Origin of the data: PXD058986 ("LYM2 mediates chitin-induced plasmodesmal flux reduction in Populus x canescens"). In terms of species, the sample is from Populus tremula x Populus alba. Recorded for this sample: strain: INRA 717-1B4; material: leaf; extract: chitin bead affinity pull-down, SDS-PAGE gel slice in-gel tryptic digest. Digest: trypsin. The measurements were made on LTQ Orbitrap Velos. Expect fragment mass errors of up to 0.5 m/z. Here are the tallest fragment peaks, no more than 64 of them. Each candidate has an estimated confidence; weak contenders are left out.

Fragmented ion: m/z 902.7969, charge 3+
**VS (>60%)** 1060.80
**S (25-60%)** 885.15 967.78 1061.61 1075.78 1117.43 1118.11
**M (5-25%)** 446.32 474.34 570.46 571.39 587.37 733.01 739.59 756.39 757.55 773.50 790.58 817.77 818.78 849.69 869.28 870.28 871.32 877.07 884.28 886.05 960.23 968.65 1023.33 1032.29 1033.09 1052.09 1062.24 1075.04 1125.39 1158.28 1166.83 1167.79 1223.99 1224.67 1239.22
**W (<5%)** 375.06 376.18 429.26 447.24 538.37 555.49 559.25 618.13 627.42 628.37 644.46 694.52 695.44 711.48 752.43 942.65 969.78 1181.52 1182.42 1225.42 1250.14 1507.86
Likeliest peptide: unidentified
Measured neutral mass: 2705.369 Da